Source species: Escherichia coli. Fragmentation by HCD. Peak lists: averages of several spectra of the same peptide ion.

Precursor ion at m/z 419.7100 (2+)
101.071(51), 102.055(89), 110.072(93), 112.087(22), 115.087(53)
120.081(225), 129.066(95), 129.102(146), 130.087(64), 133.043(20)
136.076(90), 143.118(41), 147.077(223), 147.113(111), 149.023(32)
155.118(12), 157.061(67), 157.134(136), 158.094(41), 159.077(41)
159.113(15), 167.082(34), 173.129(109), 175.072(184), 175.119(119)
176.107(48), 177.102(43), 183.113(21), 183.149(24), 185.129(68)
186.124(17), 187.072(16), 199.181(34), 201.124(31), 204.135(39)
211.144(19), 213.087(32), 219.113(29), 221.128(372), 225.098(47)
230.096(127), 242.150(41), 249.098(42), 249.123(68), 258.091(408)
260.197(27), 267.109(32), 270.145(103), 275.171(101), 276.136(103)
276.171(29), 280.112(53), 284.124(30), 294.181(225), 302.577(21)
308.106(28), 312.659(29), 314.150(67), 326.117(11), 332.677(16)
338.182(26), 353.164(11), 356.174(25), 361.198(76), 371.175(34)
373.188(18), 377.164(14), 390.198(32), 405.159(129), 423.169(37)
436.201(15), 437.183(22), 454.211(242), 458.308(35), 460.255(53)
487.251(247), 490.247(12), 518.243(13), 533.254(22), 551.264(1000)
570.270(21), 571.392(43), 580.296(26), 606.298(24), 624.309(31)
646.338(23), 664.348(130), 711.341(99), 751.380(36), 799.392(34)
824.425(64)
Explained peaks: 147.113 [y1 +K], 294.181 [y2 +F], 454.211 [y3 +C[Carbamidomethyl]], 551.264 [y4 +P], 276.136 [y4 2+], 664.348 [y5 +L], 332.677 [y5 2+], 751.380 [y6 +S], 175.072 [b2 +SS], 129.102 [y1-H2O], 130.087 [y1-NH3], 276.171 [y2-H2O], 436.201 [y3-H2O], 437.183 [y3-NH3], 533.254 [y4-H2O], 157.061 [b2-H2O], 270.145 [b3-H2O], 147.077 [a2], 371.175 [int. LPC[Carbamidomethyl]], 405.159 [int. PC[Carbamidomethyl]F], 518.243 [int. LPC[Carbamidomethyl]F], 120.081 [imm(F)], 133.043 [imm(C(cam))]
Top candidate: SSLPC[Carbamidomethyl]FK [firm]
Formula: C37H59N9O11S
Calculated monoisotopic mass: 837.4055 Da
Stretches of unproven order: none